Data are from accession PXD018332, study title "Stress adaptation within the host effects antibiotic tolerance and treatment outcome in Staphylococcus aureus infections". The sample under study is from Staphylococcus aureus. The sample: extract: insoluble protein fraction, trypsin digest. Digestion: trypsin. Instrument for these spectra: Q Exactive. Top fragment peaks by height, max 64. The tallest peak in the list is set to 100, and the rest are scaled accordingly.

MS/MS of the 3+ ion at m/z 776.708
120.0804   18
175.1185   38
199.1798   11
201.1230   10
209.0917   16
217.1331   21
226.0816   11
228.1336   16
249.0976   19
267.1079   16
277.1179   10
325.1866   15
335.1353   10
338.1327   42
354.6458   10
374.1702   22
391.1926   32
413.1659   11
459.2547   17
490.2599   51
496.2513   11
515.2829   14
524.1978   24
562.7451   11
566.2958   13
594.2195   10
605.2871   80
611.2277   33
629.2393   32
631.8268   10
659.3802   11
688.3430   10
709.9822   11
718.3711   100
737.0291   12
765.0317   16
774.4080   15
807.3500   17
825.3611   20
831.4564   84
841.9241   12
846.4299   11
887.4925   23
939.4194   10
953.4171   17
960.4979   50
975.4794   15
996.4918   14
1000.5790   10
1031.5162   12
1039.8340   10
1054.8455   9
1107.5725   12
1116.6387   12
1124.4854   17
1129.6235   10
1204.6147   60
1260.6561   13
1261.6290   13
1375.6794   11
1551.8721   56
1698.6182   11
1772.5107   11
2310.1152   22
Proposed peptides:
* EPEADSPVQNGPFEILDVTDR, probability 99%
PTMs: none | Molecular formula: C100H154N26O38 | Calculated monoisotopic mass: 2327.0917 Da | Share of listed intensity explained: 65% | Backbone bonds with an ion: 13 of 20 | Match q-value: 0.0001 | Species: Staphylococcus aureus | Order taken from the database: E1-S6, P7-V8, T19-D20
Identified fragments:
120.0804   18 Imm-F
175.1185   38 y1
199.1798   11 unknown
201.1230   10 int(VT)
209.0917   16 b2-18
217.1331   21 unknown
226.0816   11 unknown
228.1336   16 int(VQ)
249.0976   19 unknown
267.1079   16 unknown
277.1179   10 int(FE)
325.1866   15 int(PVQ)
335.1353   10 unknown
338.1327   42 b3-18
354.6458   10 unknown
374.1702   22 y3-17
391.1926   32 y3
413.1659   11 int(PEAD)
459.2547   17 unknown
490.2599   51 y4
496.2513   11 int(PVQNG)
515.2829   14 unknown
524.1978   24 b5-18
562.7451   11 unknown
566.2958   13 unknown
594.2195   10 unknown
605.2871   80 y5
611.2277   33 b6-18
629.2393   32 b6
631.8268   10 unknown
659.3802   11 unknown
688.3430   10 y12(2+)
709.9822   11 unknown
718.3711   100 y6
737.0291   12 unknown
765.0317   16 unknown
774.4080   15 unknown
807.3500   17 b8-18
825.3611   20 b8
831.4564   84 y7
841.9241   12 y15-17(2+)
846.4299   11 unknown
887.4925   23 unknown
939.4194   10 unknown
953.4171   17 b9
960.4979   50 y8
975.4794   15 unknown
996.4918   14 unknown
1000.5790   10 unknown
1031.5162   12 unknown
1039.8340   10 unknown
1054.8455   9 unknown
1107.5725   12 y9
1116.6387   12 unknown
1124.4854   17 b11
1129.6235   10 unknown
1204.6147   60 y10
1260.6561   13 unknown
1261.6290   13 y11
1375.6794   11 y12
1551.8721   56 unknown
1698.6182   11 unknown
1772.5107   11 unknown
2310.1152   22 unknown